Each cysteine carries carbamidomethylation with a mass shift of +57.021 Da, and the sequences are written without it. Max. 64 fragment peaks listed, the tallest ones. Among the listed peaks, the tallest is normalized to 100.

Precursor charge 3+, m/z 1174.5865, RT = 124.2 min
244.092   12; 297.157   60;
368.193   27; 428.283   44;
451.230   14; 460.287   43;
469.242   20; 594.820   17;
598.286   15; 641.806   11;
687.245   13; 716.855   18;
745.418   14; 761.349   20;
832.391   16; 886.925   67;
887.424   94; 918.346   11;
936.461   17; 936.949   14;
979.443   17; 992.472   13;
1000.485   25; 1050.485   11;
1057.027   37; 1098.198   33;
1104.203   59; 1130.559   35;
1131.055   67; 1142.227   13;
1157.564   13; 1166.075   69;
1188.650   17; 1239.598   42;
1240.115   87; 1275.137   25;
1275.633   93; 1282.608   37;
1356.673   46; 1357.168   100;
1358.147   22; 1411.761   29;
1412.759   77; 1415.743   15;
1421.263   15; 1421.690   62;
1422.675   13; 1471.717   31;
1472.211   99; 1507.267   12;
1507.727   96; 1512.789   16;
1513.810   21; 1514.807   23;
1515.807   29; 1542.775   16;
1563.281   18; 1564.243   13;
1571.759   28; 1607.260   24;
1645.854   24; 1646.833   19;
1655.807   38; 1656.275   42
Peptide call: VLPAQATEYAFAFIQVPQDEDARTDAVDSVVR (prob. 0.90)
Precursor mass error: -2.8 ppm; Share of listed intensity explained: 46%; Measured neutral mass: 3520.738 Da
Peak annotations:
244.092   12 [?]; 297.157   60 [int(PAQ)];
368.193   27 [int(PAQA)]; 428.283   44 [?];
451.230   14 [?]; 460.287   43 [y4];
469.242   20 [int(PAQAT)]; 594.820   17 [y11^2];
598.286   15 [int(PAQATE)]; 641.806   11 [?];
687.245   13 [?]; 716.855   18 [y13^2];
745.418   14 [y7]; 761.349   20 [?];
832.391   16 [?]; 886.925   67 [y16^2];
887.424   94 [y16^2 isotope]; 918.346   11 [?];
936.461   17 [y17^2]; 936.949   14 [?];
979.443   17 [?]; 992.472   13 [?];
1000.485   25 [y18^2]; 1050.485   11 [?];
1057.027   37 [y19^2]; 1098.198   33 [?];
1104.203   59 [?]; 1130.559   35 [y20^2];
1131.055   67 [y20^2 isotope]; 1142.227   13 [?];
1157.564   13 [y21-NH3^2]; 1166.075   69 [y21^2];
1188.650   17 [y11]; 1239.598   42 [y22^2];
1240.115   87 [?]; 1275.137   25 [y23^2];
1275.633   93 [?]; 1282.608   37 [?];
1356.673   46 [y24^2]; 1357.168   100 [y24^2 isotope];
1358.147   22 [?]; 1411.761   29 [?];
1412.759   77 [?]; 1415.743   15 [?];
1421.263   15 [?]; 1421.690   62 [?];
1422.675   13 [?]; 1471.717   31 [y26^2];
1472.211   99 [y26^2 isotope]; 1507.267   12 [?];
1507.727   96 [?]; 1512.789   16 [?];
1513.810   21 [?]; 1514.807   23 [?];
1515.807   29 [?]; 1542.775   16 [?];
1563.281   18 [?]; 1564.243   13 [?];
1571.759   28 [?]; 1607.260   24 [?];
1645.854   24 [?]; 1646.833   19 [?];
1655.807   38 [?]; 1656.275   42 [?]

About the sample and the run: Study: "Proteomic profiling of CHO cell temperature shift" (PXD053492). This one is from Cricetulus griseus. Cleavage enzyme: trypsin. Setup: Orbitrap Eclipse, HCD.